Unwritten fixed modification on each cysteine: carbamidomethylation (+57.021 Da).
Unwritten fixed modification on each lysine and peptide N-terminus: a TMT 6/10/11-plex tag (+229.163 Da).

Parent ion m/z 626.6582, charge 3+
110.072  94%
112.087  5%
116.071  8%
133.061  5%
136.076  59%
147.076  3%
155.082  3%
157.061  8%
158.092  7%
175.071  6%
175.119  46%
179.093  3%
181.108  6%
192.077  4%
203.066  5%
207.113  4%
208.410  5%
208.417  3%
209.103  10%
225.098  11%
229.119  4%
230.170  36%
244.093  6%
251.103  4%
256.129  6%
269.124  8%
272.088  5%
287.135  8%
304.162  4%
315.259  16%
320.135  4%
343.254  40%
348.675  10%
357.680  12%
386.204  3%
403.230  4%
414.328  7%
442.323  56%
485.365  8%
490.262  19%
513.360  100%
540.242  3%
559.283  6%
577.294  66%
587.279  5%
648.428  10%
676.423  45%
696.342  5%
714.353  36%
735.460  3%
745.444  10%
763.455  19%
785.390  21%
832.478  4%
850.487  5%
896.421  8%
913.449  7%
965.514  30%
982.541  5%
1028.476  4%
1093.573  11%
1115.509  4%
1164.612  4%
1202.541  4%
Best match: LVAYSSDQAHSSVER (confident, 99%)
Mass error: +2.4 ppm
Backbone bonds with an ion: 14 of 14
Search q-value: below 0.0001
Species: Homo sapiens
Neutral mass: 1876.953 Da
Residues the ladder does not order: none
Annotated peaks: 110.07 H immonium, 112.09 R-NH3 immonium, 136.08 Y immonium, 147.08 internal SS-CO, 157.06 internal SS-H2O, 158.09 y1-NH3, 175.07 internal SS, 175.12 y1, 181.11 internal AH-CO, 203.07 internal SD, 209.10 internal AH, 225.10 internal HS, 229.12 internal VE, 230.17 cleaved tag, 244.09 internal DQ, 251.10 internal YS, 287.14 y2-NH3, 304.16 y2, 315.26 a1, 343.25 b1, 348.68 y6-H2O 2+, 357.68 y6 2+, 386.20 y3-NH3, 403.23 y3, 414.33 a2, 442.32 b2, 485.37 a3, 490.26 y4, 513.36 b3, 559.28 y5-H2O, 577.29 y5, 648.43 a4, 676.42 b4, 696.34 y6-H2O, 714.35 y6, 735.46 a5, 745.44 b5-H2O, 763.46 b5, 785.39 y7, 832.48 b6-H2O, 850.49 b6, 896.42 y8-NH3, 913.45 y8, 965.51 b7, 1028.48 y9, 1093.57 b8, 1115.51 y10, 1164.61 b9, 1202.54 y11

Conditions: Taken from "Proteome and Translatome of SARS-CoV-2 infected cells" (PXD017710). Taxon: Homo sapiens. Recorded for this sample: run type: fraction series; material: cells; fraction: 7. Protein digestion was performed with trypsin. Note that the data were acquired on Q Exactive HF with HCD fragmentation.